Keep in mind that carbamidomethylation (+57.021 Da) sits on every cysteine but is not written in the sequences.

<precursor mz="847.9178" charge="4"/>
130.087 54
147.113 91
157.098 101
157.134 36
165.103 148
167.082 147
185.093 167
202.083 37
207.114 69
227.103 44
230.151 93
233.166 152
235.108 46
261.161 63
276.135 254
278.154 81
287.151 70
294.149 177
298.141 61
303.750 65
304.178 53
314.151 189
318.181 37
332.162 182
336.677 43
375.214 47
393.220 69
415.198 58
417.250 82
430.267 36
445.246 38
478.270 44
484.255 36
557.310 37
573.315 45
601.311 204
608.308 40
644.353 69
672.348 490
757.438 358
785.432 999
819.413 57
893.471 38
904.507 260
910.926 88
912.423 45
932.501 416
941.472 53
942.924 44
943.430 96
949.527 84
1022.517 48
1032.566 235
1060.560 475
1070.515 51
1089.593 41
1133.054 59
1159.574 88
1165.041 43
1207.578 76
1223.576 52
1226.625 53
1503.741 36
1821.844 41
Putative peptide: FRAPEALFQPSFLGM[Oxidation]ESSGIHETTFNSIMK
Confidence in the match: 90%
Modified residues: oxidation on M15
Monoisotopic mass: 3387.6268 Da
Intensity explained: 82%
Backbone bonds with an ion: 14 of 29
Precursor neutral mass: 3387.642 Da
Annotated peaks: 130.087 = y1-NH3; 147.113 = y1; 157.098 = PS-CO internal; 167.082 = PS-H2O internal; 185.093 = PS internal; 202.083 = NS internal; 207.114 = SF-CO internal; 227.103 = PE internal; 233.166 = LF-CO internal; 235.108 = SF internal; 261.161 = LF internal; 276.135 = FQ internal; 278.154 = y2; 287.151 = b2-NH3; 298.141 = APE internal; 304.178 = b2; 314.151 = PSF-H2O internal; 318.181 = FLG internal; 332.162 = PSF internal; 336.677 = b6++; 375.214 = b3; 393.220 = b7++; 445.246 = PSFL internal; 478.270 = y4; 573.315 = a5; 601.311 = b5; 644.353 = a6; 672.348 = b6; 757.438 = a7; 785.432 = b7; 904.507 = a8; 910.926 = y17-CH4SO++; 932.501 = b8; 941.472 = y8; 942.924 = y17++; 943.430 = y17++ isotope; 1032.566 = a9; 1060.560 = b9; 1070.515 = y9; 1133.054 = y21-CH4SO++; 1165.041 = y21++; 1207.578 = y10; 1226.625 = b11-H2O

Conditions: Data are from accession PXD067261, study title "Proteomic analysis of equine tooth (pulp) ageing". This one is from Equus caballus. The sample: material: dental pulp of cheek tooth; extract: guanidine hydrochloride extract. Protease: trypsin. The experiment used Q Exactive HF as its mass spectrometer.